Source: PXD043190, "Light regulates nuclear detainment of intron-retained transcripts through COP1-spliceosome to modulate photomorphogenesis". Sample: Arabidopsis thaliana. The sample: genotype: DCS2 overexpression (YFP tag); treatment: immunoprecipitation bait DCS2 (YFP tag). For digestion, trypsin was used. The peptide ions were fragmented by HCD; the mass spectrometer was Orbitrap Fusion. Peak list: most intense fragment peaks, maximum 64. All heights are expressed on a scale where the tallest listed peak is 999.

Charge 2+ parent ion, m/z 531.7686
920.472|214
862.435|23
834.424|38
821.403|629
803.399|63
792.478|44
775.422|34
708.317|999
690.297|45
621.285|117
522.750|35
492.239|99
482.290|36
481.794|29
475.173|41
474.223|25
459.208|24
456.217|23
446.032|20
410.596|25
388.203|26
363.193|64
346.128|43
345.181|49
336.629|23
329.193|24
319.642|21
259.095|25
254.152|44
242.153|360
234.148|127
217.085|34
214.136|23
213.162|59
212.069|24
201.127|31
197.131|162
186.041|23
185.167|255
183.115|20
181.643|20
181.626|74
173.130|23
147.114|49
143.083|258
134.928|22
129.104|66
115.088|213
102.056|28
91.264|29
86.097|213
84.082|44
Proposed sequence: AAVISEEESK
Conf.: 99%
Lower-ranked matches: n/a
Monoisotopic mass: 1061.5241 Da
Error: -1.3 ppm
Bonds covered: 8 of 9
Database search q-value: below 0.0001
Protein: Protein NRT1/ PTR FAMILY 8.3 (NPF8.3, P46032)
Stretches of unproven order: none
Ion assignments: 84.08 immonium K-NH3, 86.10 immonium L/I, 102.06 immonium E, 115.09 a2, 129.10 y1-H2O, 143.08 b2, 147.11 y1, 173.13 internal IS-CO, 183.12 internal IS-H2O, 185.17 internal VI-CO, 201.13 internal IS, 213.16 internal VI, 217.09 internal SE, 234.15 y2, 242.15 b3, 259.10 internal EE, 345.18 y3-H2O, 346.13 internal SEE, 363.19 y3, 474.22 y4-H2O, 475.17 internal SEEE, 492.24 y4, 621.29 y5, 690.30 y6-H2O, 708.32 y6, 803.40 y7-H2O, 821.40 y7, 920.47 y8